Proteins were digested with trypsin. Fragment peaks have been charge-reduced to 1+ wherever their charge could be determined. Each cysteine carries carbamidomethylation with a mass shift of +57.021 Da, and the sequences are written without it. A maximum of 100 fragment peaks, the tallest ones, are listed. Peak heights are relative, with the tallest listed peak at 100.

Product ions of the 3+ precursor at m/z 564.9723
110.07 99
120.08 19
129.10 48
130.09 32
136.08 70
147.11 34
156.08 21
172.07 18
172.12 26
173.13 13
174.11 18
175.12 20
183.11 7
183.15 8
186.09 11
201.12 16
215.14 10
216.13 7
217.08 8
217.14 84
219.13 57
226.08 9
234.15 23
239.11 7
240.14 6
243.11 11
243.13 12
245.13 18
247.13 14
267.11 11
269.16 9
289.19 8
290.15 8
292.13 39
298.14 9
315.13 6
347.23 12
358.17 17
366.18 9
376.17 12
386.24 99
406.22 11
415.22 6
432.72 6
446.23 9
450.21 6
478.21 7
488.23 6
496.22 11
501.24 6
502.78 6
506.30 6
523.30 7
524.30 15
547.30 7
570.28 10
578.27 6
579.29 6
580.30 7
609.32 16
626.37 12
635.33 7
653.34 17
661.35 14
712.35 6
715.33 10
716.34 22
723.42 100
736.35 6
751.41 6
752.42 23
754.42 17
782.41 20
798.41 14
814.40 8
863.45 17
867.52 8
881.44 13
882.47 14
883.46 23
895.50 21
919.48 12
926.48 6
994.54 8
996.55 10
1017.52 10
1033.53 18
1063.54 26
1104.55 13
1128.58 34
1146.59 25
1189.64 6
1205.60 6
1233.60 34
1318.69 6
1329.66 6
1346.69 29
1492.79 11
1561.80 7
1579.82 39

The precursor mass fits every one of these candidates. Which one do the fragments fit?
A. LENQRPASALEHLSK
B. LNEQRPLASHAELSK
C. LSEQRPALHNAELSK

C fits best.

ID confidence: confident, 99%
Peaks accounted for:
110.07  H immonium
129.10  y1-H2O
130.09  y1-NH3
147.11  y1
173.13  a2
183.11  b2-H2O
201.12  b2
216.13  y2-H2O
234.15  y2
315.13  NAE internal
347.23  y3
501.24  SEQR internal
547.30  y5
609.32  b11 2+
661.35  y6
754.42  a7
782.41  b7
798.41  y7
895.50  b8
1128.58  b10-H2O
1146.59  b10
1318.69  a12
1329.66  b12-NH3
1346.69  b12
1492.79  y13
1561.80  y14-H2O
1579.82  y14